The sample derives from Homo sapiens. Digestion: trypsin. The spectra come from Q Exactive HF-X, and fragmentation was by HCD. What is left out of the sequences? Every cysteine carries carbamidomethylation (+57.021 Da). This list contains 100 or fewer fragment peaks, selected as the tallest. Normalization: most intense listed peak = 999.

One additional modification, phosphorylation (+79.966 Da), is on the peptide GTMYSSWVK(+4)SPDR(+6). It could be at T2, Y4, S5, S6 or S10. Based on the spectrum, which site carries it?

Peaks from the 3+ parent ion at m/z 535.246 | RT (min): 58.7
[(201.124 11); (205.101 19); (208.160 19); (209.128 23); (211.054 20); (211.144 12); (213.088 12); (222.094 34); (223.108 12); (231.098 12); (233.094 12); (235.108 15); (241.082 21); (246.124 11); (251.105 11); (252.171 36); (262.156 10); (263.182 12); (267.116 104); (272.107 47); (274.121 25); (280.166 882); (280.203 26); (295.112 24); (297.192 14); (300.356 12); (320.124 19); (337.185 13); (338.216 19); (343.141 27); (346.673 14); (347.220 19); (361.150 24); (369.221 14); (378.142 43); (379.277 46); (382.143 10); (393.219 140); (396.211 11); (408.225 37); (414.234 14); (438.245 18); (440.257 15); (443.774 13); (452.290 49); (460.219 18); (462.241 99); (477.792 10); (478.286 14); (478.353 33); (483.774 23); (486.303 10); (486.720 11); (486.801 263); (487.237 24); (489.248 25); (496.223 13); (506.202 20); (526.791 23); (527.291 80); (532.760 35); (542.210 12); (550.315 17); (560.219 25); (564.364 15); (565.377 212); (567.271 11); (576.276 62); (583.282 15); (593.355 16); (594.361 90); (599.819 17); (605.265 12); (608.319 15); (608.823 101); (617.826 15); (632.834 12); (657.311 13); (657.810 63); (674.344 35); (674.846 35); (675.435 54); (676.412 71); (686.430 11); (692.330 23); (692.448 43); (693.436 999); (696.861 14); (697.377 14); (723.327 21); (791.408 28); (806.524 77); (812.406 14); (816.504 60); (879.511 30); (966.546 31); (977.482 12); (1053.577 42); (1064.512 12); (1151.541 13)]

S10, not S6, is consistent with y7^2 at 489.248, y4 at 560.219 and y6 at 791.408. When tested against y8^2 at 532.760, y4 at 560.219 and y6 at 791.408, the placement at S10 holds and the placement at S5 does not. y8^2 at 532.760, y9^2 at 576.276 and y6 at 791.408 will fit S10 but will not fit Y4. The answer is S10, corresponding to GTMYSSWVK(+4)S(ph)PDR(+6).

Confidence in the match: secure
Assigned peaks:
  205.10 int TM-28
  213.09 int PD
  223.11 int YS-28
  233.09 int TM
  251.11 int YS
  267.12 int MY-28
  272.11 b3-18
  295.11 int MY
  343.14 int SSW-18
  346.67 y5^2
  347.22 y6-98^2
  361.15 int SSW
  382.14 int MYS
  393.22 y3
  396.21 y6^2
  440.26 y7-98^2
  460.22 int SSWV
  462.24 y4-98
  483.77 y8-98^2
  489.25 y7^2
  527.29 y9-98^2
  532.76 y8^2
  542.21 y4-18
  560.22 y4
  567.27 y9-18^2
  576.28 y9^2
  594.36 y5-98
  608.82 y10-98^2
  657.81 y10^2
  674.34 y11-98^2
  674.85 y11-98^2+i
  692.33 y5
  693.44 y6-98
  723.33 y11^2
  791.41 y6
  879.51 y7-98
  966.55 y8-98
  977.48 y7
  1053.58 y9-98
  1064.51 y8
  1151.54 y9